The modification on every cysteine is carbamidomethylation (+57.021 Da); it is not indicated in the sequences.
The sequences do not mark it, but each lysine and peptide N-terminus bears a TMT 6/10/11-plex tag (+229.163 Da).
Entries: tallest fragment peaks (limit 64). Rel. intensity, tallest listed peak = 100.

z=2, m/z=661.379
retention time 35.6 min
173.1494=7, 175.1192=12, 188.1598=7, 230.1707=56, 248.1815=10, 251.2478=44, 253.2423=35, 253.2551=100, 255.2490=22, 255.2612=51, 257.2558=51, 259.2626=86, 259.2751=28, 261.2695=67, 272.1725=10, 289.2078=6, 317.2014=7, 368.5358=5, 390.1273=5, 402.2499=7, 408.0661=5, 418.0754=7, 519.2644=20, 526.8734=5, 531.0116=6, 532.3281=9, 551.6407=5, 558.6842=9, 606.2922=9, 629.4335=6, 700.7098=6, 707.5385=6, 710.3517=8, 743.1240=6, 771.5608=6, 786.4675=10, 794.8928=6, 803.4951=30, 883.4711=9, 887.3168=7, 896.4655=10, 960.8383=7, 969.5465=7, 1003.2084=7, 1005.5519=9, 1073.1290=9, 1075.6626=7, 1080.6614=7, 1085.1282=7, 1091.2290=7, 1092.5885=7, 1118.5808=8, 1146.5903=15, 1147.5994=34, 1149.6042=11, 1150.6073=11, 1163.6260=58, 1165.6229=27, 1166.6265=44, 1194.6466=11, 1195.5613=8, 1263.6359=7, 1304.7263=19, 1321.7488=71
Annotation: 175.1192 [y1]; 272.1725 [y2]; 629.4335 [y3]; 803.4951 [y5]; 402.2499 [y5^2]; 1005.5519 [y7]; 317.2014 [b1]; 519.2644 [b3]; 606.2922 [b4]; 786.4675 [y5-NH3]; 289.2078 [a1]; 1321.7488 [parent]; 230.1707 [tag ion]
First choice: SSDSSKPR
ID confidence: 90%
Chemical formula: C49[13C]8H98N14[15N]2O19; Calculated monoisotopic mass: 1320.7403 Da; Cleavages seen: 6 of 7; Taxon: Mytilus galloprovincialis; Precursor neutral mass: 1320.743 Da; Order not fixed by the main ion series: S2-D3

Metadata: The sample was obtained from Mytilus galloprovincialis. Cleavage enzyme: trypsin. These spectra were measured on LTQ Orbitrap Elite.